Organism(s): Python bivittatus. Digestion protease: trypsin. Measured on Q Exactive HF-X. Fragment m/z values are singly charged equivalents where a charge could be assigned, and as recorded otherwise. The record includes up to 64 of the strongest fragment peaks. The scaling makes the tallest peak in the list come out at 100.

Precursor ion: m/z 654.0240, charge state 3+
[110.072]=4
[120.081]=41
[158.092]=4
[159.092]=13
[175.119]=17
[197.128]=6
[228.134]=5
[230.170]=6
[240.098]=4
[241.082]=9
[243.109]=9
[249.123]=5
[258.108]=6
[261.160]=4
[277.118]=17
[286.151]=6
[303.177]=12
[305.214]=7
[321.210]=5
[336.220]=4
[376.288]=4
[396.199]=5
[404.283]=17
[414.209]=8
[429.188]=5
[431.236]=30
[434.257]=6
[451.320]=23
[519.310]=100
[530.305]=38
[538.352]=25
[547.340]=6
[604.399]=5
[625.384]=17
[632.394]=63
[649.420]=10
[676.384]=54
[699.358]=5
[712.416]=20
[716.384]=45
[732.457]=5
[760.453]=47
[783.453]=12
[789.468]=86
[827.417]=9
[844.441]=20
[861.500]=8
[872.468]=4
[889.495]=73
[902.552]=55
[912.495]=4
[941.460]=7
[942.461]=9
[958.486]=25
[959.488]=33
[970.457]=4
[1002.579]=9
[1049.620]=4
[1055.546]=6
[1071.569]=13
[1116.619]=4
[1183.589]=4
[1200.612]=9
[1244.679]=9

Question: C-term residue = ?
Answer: It is arginine (R).

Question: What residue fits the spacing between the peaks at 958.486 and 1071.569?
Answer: Spacing 113.083 -> leucine or isoleucine (L/I), residue mass 113.084.

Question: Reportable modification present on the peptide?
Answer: Yes, this peptide has a TMTpro tag on the N-terminus.

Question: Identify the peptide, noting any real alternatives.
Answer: [TMTpro]-VDLQEINQWVQQR
P(correct): 99%

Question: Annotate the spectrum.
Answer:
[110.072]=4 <unknown>
[120.081]=41 <unknown>
[158.092]=4 <y1-NH3>
[159.092]=13 <imm W>
[175.119]=17 <y1>
[197.128]=6 <unknown>
[228.134]=5 <internal IN>
[230.170]=6 <unknown>
[240.098]=4 <internal QE-H2O>
[241.082]=9 <unknown>
[243.109]=9 <internal NQ>
[249.123]=5 <unknown>
[258.108]=6 <internal QE>
[261.160]=4 <unknown>
[277.118]=17 <unknown>
[286.151]=6 <y2-NH3>
[303.177]=12 <y2>
[305.214]=7 <tag ion>
[321.210]=5 <unknown>
[336.220]=4 <unknown>
[376.288]=4 <a1>
[396.199]=5 <unknown>
[404.283]=17 <b1>
[414.209]=8 <y3-NH3>
[429.188]=5 <internal NQW>
[431.236]=30 <y3>
[434.257]=6 <unknown>
[451.320]=23 <unknown>
[519.310]=100 <b2>
[530.305]=38 <y4>
[538.352]=25 <unknown>
[547.340]=6 <unknown>
[604.399]=5 <a3>
[625.384]=17 <unknown>
[632.394]=63 <b3>
[649.420]=10 <unknown>
[676.384]=54 <unknown>
[699.358]=5 <y5-NH3>
[712.416]=20 <unknown>
[716.384]=45 <y5>
[732.457]=5 <a4>
[760.453]=47 <b4>
[783.453]=12 <unknown>
[789.468]=86 <unknown>
[827.417]=9 <y6-NH3>
[844.441]=20 <y6>
[861.500]=8 <a5>
[872.468]=4 <b5-NH3>
[889.495]=73 <b5>
[902.552]=55 <unknown>
[912.495]=4 <unknown>
[941.460]=7 <y7-NH3>
[942.461]=9 <unknown>
[958.486]=25 <y7>
[959.488]=33 <unknown>
[970.457]=4 <unknown>
[1002.579]=9 <b6>
[1049.620]=4 <unknown>
[1055.546]=6 <unknown>
[1071.569]=13 <y8>
[1116.619]=4 <b7>
[1183.589]=4 <y9-NH3>
[1200.612]=9 <y9>
[1244.679]=9 <b8>

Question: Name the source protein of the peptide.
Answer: Pigment epithelium-derived factor (SERPINF1, A0A9F2REC2), residues 174 to 186.

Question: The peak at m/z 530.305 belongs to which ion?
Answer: m/z 530.305 = y4; the last 4 residues (VQQR), charge 1+.